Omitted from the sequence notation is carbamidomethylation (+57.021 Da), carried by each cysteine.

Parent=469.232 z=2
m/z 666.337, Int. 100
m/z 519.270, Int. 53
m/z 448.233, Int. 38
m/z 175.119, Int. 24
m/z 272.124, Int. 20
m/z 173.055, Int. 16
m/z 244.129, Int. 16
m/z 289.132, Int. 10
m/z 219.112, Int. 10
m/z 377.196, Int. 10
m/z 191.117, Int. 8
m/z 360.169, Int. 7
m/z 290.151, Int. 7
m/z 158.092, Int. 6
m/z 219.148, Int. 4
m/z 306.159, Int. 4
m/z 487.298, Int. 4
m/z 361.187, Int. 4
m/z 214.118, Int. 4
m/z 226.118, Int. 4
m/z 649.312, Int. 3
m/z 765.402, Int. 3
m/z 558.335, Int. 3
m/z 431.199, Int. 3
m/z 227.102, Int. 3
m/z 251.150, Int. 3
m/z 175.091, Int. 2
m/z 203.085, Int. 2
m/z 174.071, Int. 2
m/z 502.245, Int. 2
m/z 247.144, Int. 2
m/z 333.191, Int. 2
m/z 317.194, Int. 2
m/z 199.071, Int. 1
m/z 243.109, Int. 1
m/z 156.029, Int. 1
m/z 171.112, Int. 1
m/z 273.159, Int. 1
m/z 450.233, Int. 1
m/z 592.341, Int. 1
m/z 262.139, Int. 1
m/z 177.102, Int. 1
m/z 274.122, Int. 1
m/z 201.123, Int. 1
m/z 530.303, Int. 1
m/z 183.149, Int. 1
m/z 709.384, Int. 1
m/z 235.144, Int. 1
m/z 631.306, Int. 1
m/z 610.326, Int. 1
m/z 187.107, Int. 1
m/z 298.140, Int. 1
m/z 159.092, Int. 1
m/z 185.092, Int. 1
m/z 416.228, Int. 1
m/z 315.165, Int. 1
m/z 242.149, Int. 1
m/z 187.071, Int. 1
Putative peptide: DGVFAAAMR
Reliability: 0.99
Modifications: none
Formula: C40H64N12O12S
Calculated mass: 936.4487 Da
Share of listed intensity explained: 87%
Source protein: Lipoprotein (SPO1906, Q5LS63)
Protein positions: 97-105
Measured neutral mass: 936.449 Da
Assignments: 158.09 is y1-NH3, 173.06 is b2, 175.09 is int(AM-CO), 175.12 is y1, 191.12 is int(FA-CO), 203.09 is int(AM), 214.12 is int(AAA), 219.11 is int(FA), 219.15 is int(VF-CO), 244.13 is a3, 247.14 is int(VF), 272.12 is b3, 274.12 is int(AAM), 289.13 is y2-NH3, 290.15 is int(FAA), 306.16 is y2, 360.17 is y3-NH3, 361.19 is int(FAAA), 377.20 is y3, 448.23 is y4, 502.25 is y5-NH3, 519.27 is y5, 649.31 is y6-NH3, 666.34 is y6, 765.40 is y7

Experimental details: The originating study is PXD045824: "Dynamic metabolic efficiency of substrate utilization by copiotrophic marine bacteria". Species in the dataset: Alteromonas macleodii and Ruegeria pomeroyi DSS-3. Sample details: strain: DSS-3; material: cells; medium: acetate. Digested with trypsin. Data acquired on Orbitrap Fusion.